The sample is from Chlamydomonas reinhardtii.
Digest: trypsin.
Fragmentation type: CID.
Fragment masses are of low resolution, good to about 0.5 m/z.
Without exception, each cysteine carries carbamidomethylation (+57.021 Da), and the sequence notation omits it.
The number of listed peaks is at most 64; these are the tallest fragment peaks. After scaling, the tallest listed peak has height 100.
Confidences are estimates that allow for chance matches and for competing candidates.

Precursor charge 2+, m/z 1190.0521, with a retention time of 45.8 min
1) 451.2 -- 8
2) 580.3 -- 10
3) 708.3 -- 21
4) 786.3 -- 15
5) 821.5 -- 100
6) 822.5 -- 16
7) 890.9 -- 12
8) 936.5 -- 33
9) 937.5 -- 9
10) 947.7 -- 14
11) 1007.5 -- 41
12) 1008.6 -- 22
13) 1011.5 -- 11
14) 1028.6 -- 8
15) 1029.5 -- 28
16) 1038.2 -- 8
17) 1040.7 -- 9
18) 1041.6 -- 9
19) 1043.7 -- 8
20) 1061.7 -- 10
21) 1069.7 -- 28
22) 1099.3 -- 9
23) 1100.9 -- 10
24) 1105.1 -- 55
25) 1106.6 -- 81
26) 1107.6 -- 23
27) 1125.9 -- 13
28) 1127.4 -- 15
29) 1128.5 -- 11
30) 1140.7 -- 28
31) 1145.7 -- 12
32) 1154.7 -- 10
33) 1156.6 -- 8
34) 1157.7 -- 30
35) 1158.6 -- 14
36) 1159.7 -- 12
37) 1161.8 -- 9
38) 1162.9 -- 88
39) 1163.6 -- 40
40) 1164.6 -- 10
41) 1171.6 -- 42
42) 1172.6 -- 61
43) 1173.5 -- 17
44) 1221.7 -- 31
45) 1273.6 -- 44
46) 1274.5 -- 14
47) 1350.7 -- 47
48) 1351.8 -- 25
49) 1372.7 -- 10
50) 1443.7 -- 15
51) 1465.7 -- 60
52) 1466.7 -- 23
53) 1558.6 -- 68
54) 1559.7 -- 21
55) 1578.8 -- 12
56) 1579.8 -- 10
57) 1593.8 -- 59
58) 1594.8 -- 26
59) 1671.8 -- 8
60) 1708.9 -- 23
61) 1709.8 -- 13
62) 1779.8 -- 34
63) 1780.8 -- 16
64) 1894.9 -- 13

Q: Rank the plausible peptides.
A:
#1 VAAGGEDADKDEDVADLQELYR (confidence 0.99)

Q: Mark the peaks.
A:
451.2	y(3)
580.3	y(4)
708.3	y(5)
821.5	y(6)
936.5	y(7)
1007.5	y(8)
1106.6	y(9)
1221.7	y(10)
1350.7	y(11)
1465.7	y(12)
1593.8	y(13)
1708.9	y(14)
1779.8	y(15)
1894.9	y(16)
1069.7	y(19)(2+)
1105.1	y(20)(2+)
1140.7	y(21)(2+)
786.3	b(9)
1029.5	b(11)
1273.6	b(13)
1372.7	b(14)
1443.7	b(15)
1558.6	b(16)
1671.8	b(17)
1011.5	b(11)-H2O
822.5	y(6)+i
937.5	y(7)+i
1008.6	y(8)+i
1107.6	y(9)+i
1274.5	b(13)+i
1351.8	y(11)+i
1466.7	y(12)+i
1559.7	b(16)+i
1594.8	y(13)+i
1709.8	y(14)+i
1780.8	y(15)+i

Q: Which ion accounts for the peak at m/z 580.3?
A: Peak m/z 580.3 -> y(4): the last 4 residues (ELYR), charge 1+.